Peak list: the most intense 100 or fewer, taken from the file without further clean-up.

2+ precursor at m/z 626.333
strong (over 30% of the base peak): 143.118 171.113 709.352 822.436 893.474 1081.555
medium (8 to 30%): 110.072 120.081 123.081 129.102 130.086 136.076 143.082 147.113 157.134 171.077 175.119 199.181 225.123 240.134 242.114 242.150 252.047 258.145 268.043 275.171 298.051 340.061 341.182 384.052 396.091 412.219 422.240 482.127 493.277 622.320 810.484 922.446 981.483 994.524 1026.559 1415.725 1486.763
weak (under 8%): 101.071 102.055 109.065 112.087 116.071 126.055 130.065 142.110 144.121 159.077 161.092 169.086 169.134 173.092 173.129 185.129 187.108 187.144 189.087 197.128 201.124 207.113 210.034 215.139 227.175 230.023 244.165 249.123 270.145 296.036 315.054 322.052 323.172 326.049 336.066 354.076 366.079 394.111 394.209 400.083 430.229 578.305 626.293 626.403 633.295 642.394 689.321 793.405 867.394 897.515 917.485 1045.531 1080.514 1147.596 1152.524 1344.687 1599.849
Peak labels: 143.12 (a2), 709.35 (y6), 171.11 (b2), 1081.56 (y10), 822.44 (y7), 893.47 (y8), 120.08 (imm(F)), 129.10 (y1-H2O), 147.11 (y1), 258.15 (b3), 994.52 (y9), 422.24 (y3), 171.08 (int ST-H2O), 622.32 (y5), 240.13 (b3-H2O), 130.09 (y1-NH3), 493.28 (y4), 341.18 (b4-H2O), 412.22 (b5-H2O), 157.13 (int AI-CO), 275.17 (y2), 189.09 (int ST), 101.07 (imm(Q)), 185.13 (int AI), 102.06 (imm(E)), 201.12 (int IS), 430.23 (b5), 161.09 (int ST-CO), 187.11 (int VS), 144.12 (a2 isotope), 173.09 (int TA), 173.13 (int IS-CO)
Call: AVSTAISEAFQK, firm
Monoisotopic mass: 1250.6507 Da | Matched intensity: 55% | Bonds covered: 10 of 11 | Precursor neutral mass: 1250.651 Da

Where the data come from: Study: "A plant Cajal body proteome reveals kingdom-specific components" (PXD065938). The sample was taken from Nicotiana benthamiana. Conditions of this sample: material: leaf; extract: streptavidin-enriched biotinylated proteins; treatment: biotin labelling; method: Q Exactive HF, top7; pooled peak list. Digest: trypsin. Fragment m/z values are singly charged equivalents where a charge could be assigned, and as recorded otherwise.